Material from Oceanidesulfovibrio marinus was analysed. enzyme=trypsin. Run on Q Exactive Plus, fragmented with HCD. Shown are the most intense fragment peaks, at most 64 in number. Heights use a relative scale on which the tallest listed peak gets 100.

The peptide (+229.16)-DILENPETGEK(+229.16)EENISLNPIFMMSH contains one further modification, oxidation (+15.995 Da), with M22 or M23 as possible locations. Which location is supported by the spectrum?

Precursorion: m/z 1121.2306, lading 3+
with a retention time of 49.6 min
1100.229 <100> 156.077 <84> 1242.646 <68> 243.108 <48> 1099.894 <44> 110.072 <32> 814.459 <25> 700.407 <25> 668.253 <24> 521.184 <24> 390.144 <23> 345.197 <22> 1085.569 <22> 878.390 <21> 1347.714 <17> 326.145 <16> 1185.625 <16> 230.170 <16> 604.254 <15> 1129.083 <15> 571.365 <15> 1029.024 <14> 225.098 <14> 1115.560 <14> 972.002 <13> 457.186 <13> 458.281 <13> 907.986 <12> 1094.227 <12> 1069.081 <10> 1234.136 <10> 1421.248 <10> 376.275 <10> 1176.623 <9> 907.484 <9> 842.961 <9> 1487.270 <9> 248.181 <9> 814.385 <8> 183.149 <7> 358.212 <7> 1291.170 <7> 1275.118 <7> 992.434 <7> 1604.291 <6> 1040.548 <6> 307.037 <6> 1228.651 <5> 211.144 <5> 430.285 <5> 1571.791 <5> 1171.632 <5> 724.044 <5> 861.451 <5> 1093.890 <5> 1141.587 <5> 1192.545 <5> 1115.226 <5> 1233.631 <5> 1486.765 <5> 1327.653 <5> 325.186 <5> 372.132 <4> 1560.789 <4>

So it is M23: (+229.16)-DILENPETGEK(+229.16)EENISLNPIFMM(+15.99)SH. Localization to M23 is in line with y(3) at 390.144 and b(22)++ at 1486.765; localization to M22 is not.

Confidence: 98%
Fragment matches: 156.077 [y(1)] | 243.108 [y(2)] | 390.144 [y(3)] | 521.184 [y(4)] | 668.253 [y(5)] | 878.390 [y(7)] | 992.434 [y(8)] | 1192.545 [y(10)] | 345.197 [b(1)] | 458.281 [b(2)] | 571.365 [b(3)] | 700.407 [b(4)] | 1040.548 [b(7)] | 1141.587 [b(8)] | 1327.653 [b(10)] | 842.961 [b(11)++] | 907.484 [b(12)++] | 972.002 [b(13)++] | 1029.024 [b(14)++] | 1085.569 [b(15)++] | 1129.083 [b(16)++] | 1185.625 [b(17)++] | 1242.646 [b(18)++] | 1291.170 [b(19)++] | 1347.714 [b(20)++] | 1421.248 [b(21)++] | 1486.765 [b(22)++] | 225.098 [y(2)-H2O] | 326.145 [y(3)-CH4SO] | 372.132 [y(3)-H2O] | 457.186 [y(4)-CH4SO] | 604.254 [y(5)-CH4SO] | 1176.623 [b(17)-H2O++] | 1233.631 [b(18)-H2O++] | 1234.136 [b(18)-NH3++] | 430.285 [a(2)] | 1099.894 [precursor-CH4SO+++] | 1115.226 [precursor-H2O+++] | 1115.560 [precursor-NH3+++] | 183.149 [int PI-CO] | 211.144 [int PI] | 325.186 [int LNP] | 358.212 [int PIF] | 110.072 [H immonium] | 230.170 [cleaved tag] | 907.986 [b(12)++ iso1] | 1100.229 [precursor-CH4SO+++ iso1] | 1487.270 [b(22)++ iso1]